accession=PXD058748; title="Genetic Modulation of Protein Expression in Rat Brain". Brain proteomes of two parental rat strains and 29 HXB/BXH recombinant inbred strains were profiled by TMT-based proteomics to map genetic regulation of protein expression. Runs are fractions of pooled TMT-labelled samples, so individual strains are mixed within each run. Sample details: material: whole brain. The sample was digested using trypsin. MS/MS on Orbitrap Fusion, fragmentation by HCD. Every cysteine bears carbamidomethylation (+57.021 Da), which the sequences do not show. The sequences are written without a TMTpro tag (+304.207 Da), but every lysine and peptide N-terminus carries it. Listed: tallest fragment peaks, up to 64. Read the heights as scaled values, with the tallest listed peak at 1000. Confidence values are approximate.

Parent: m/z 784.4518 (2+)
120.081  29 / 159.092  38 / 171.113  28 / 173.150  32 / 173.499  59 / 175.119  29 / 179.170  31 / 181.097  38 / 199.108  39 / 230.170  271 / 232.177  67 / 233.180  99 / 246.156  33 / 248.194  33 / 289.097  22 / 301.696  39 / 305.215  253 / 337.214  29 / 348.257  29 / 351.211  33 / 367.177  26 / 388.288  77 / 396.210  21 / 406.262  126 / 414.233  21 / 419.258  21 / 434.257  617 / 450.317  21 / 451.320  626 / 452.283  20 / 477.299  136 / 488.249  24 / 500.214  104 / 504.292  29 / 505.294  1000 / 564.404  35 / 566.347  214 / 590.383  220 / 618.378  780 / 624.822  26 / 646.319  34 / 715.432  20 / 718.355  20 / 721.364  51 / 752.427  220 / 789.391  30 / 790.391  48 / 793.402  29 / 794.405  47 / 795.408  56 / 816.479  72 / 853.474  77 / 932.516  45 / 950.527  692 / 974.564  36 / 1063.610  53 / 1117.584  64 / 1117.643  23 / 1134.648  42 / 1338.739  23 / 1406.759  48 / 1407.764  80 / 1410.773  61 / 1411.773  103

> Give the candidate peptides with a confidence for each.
{"EALPTWDK": 0.99}

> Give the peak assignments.
y1	451.320
y2	566.347
y3	752.427
y4	853.474
y5	950.527
y6	1063.610
y7	1134.648
b1	434.257
b2	505.294
b3	618.378
b4	715.432
b5	816.479
b7	1117.584
y5-18	932.516
a1	406.262
a2	477.299
a3	590.383
int PT-28	171.113
int PT-18	181.097
int PT	199.108
int PTWD	500.214
immonium W	159.092
intact tag	305.215

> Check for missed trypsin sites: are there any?
Missed sites: 0.

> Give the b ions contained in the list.
b1, b2, b3, b4, b5 and b7.

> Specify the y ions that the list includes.
y1, y2, y3, y4, y5, y6 and y7.

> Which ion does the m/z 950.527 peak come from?
Peak at m/z 950.527, assigned y5: the last 5 residues (PTWDK), charge 1+.